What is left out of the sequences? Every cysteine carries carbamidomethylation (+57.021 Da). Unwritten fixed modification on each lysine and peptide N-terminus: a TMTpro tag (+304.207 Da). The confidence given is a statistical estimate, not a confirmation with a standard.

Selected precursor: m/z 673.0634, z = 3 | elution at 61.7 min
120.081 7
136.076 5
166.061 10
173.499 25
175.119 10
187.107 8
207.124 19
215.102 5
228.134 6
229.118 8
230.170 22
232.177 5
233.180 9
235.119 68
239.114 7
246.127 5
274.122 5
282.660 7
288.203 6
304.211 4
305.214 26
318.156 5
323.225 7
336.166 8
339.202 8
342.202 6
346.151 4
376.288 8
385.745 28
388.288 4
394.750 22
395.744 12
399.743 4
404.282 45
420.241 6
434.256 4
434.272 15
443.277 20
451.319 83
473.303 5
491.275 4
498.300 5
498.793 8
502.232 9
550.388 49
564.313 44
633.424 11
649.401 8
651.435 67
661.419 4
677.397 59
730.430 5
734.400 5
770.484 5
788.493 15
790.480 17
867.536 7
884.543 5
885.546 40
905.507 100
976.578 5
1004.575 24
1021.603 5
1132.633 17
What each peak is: 187.107: internal DV-28, 207.124: internal PH-28, 215.102: internal DV, 228.134: internal VQ, 229.118: internal LD, 235.119: internal PH, 239.114: internal HT, 246.127: internal CL-28, 274.122: internal CL, 305.214: whole tag, 318.156: internal PHT-18, 336.166: internal PHT, 342.202: internal LLD, 376.288: a1, 385.745: y4-18^2+, 394.750: y4^2+, 404.282: b1, 434.272: y5-18^2+, 443.277: y5^2+, 451.319: y1, 498.300: y6-18^2+, 498.793: y6-17^2+, 502.232: internal CLLD, 550.388: y2, 564.313: b2, 633.424: y3-18, 649.401: a3, 651.435: y3, 677.397: b3, 734.400: b10^2+, 770.484: y4-18, 788.493: y4, 790.480: b4, 867.536: y5-18, 885.546: y5, 905.507: b5, 976.578: a6, 1004.575: b6, 1132.633: b7
Possible peptides: {"VCLLDVQPHTVK": "confident"}
Mods: only the fixed ones | Calculated mass: 2016.1687 Da | Explained intensity: 83% | Backbone bonds with an ion: 11 of 11 | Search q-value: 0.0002 | Measured neutral mass: 2016.168 Da

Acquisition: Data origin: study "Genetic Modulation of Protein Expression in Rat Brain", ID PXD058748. organism=Rattus norvegicus. Conditions of this sample: material: whole brain. Protein digestion was performed with trypsin. Data were collected with HCD fragmentation on Orbitrap Fusion.